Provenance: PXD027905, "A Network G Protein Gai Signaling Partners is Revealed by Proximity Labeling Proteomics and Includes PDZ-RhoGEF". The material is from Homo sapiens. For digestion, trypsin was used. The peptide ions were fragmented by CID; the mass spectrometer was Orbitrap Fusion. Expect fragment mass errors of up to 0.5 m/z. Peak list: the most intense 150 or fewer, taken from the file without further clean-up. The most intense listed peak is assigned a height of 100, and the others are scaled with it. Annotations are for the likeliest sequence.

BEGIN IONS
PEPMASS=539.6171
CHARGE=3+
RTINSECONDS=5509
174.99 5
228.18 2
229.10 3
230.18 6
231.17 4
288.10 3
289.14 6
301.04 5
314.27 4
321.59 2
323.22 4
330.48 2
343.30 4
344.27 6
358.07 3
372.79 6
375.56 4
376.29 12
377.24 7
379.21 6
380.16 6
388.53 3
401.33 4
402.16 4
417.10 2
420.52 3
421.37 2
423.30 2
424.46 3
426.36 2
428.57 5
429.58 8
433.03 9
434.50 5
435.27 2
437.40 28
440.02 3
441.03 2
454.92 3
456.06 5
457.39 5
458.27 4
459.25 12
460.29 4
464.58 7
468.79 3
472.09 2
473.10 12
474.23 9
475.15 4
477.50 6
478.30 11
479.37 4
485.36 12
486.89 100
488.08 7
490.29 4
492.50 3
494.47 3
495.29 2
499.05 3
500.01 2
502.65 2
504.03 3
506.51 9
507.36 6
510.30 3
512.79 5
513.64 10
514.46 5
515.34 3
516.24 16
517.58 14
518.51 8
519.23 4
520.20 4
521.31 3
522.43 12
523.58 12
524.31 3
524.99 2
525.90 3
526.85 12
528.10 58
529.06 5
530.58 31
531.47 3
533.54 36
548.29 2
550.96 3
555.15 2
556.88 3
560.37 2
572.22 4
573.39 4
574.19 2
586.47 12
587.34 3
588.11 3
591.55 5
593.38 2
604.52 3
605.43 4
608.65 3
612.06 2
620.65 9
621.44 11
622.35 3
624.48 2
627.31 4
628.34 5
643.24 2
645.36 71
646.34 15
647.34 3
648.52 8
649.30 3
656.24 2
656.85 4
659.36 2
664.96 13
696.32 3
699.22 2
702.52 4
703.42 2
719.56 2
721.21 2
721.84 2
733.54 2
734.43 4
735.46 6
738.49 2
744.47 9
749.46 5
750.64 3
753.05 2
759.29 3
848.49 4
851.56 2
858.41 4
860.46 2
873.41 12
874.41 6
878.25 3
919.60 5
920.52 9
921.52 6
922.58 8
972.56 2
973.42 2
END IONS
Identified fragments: 289.14 [y2 +NR], 516.24 [y4 +NL], 744.47 [y6 +VE], 858.41 [y7 +N], 429.58 [y7++], 459.25 [b2 +(tmt)-TQ], 873.41 [b5 +WNN], 437.40 [b5++], 664.96 [b9++], 486.89 [y8++ or b6++], 645.36 [y5 or b3], 533.54 [precursor-H2O+++], 460.29 [b2 isotope], 874.41 [b5 isotope]
Sequence: (tmt)-TQWNNVENLNR
Confidence in the match: confident
Modified residues: a TMT 6/10/11-plex tag on the N-terminus
Formula: C66[13C]4H110N21[15N]O22
Monoisotopic mass: 1615.8270 Da
Error: +1.6 ppm
Explained intensity: 32%
Bonds covered: 5 of 10
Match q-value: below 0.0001
From protein: Nectin-3 (NECTIN3, Q9NQS3)
Neutral mass: 1615.829 Da